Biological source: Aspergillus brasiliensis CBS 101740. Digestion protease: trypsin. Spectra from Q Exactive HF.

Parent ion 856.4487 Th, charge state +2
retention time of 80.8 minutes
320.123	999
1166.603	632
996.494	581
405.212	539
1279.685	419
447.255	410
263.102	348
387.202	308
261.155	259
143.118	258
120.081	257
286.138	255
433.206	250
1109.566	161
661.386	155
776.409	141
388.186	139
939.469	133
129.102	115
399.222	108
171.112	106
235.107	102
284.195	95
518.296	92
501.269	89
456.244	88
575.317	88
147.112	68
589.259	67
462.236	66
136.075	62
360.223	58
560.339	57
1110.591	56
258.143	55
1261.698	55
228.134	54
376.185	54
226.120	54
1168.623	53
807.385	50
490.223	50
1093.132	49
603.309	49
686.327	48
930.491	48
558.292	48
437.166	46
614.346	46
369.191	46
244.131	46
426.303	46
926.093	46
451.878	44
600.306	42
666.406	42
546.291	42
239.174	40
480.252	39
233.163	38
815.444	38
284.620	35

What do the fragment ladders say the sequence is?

Charge 2+ and m/z 856.4487 put the neutral mass of the precursor at 1710.883 Da.

y ladder (C-terminus first), start = water + proton (19.018):
y1 147.112: +128.094 = K
y2 261.155: +114.043 = N
y3 360.223: +99.068 = V
y4 447.255: +87.032 = S
y5 560.339: +113.084 = L/I
y6 661.386: +101.047 = T
y7 776.409: +115.023 = D
y8 939.469: +163.060 = Y
y9 996.494: +57.025 = G
y11 1166.603: +170.109 = a gap that fits A + V, or G + L/I (order open)
y12 1279.685: +113.082 = L/I
Subtracting the last y ion from MH+: 432.21 = unidentified residues

From the N-terminus, the b series, with one proton (1.007) as its origin:
b2 263.102: +262.095 = a gap that fits D + F, or M + M (order open)
b3 320.123: +57.021 = G
b4 433.206: +113.083 = L/I
b5 546.291: +113.085 = L/I
b6 603.309: +57.018 = G

Given the precursor mass, the b ion at 603.309 and the y ion at 996.494 break bonds that are 113.09 apart: L/I

So far the sequence reads [gap 262.095]GLLGLGYDTLSVNK, with masses in place of the unread parts. Each L may be isoleucine.

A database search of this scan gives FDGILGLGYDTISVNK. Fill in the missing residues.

- FD: calculated 262.095, observed 262.095
Whole peptide: calculated 1710.883 Da, measured 1710.883.

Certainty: secure
Peak identities:
| m/z | ion |
|---|---|
| 120.081 | Imm-F |
| 129.102 | y1-H2O |
| 136.075 | Imm-Y |
| 143.118 | internal GI-CO |
| 147.112 | y1 |
| 171.112 | internal GI |
| 228.134 | internal GLG |
| 235.107 | a2 |
| 244.131 | y2-NH3 |
| 261.155 | y2 |
| 263.102 | b2 |
| 284.195 | internal GIL |
| 286.138 | internal DGI |
| 320.123 | b3 |
| 360.223 | y3 |
| 399.222 | internal DGIL |
| 405.212 | a4 |
| 433.206 | b4 |
| 437.166 | internal GYDT |
| 447.255 | y4 |
| 518.296 | a5 |
| 546.291 | b5 |
| 560.339 | y5 |
| 575.317 | a6 |
| 603.309 | b6 |
| 661.386 | y6 |
| 776.409 | y7 |
| 939.469 | y8 |
| 996.494 | y9 |
| 1166.603 | y11 |
| 1279.685 | y12 |